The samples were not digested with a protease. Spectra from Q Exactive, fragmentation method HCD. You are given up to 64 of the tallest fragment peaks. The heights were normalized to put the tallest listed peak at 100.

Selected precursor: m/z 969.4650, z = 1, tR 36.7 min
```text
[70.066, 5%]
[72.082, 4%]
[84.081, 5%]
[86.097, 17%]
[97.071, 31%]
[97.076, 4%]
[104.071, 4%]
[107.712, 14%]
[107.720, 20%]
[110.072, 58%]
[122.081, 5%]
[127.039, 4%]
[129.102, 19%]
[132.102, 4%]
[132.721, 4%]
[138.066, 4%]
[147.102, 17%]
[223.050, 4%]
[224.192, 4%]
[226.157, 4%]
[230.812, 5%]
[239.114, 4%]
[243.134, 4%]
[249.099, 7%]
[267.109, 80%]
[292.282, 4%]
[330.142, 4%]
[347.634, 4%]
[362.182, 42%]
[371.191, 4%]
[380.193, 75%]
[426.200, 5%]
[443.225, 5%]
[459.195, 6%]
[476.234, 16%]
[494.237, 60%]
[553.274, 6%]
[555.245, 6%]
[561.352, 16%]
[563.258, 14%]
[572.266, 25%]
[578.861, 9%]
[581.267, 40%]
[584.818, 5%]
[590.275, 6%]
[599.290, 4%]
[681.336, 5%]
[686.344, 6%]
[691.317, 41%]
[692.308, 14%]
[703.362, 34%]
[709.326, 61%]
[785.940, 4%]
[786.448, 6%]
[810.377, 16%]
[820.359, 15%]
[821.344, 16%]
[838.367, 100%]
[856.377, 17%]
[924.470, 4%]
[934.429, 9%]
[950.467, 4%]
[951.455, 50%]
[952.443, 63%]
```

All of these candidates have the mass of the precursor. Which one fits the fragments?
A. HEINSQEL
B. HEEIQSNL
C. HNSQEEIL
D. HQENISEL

A, namely HEINSQEL. The number of matched b and y ions is 10 for A, 4 for B, 2 for C and 3 for D.

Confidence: 99%
Marked peaks: 86.10: immonium L/I, 110.07: immonium H, 132.10: y1, 239.11: a2, 243.13: y2-18, 267.11: b2, 330.14: int NSQ, 371.19: y3-18, 380.19: b3, 443.23: int INSQ, 476.23: y4, 494.24: b4, 553.27: a5, 563.26: b5-18, 572.27: y5-18, 581.27: b5, 590.28: y5, 681.34: a6, 691.32: b6-18, 703.36: y6, 709.33: b6, 810.38: a7, 820.36: b7-18, 821.34: b7-17, 838.37: b7, 951.46: prec-18, 952.44: prec-17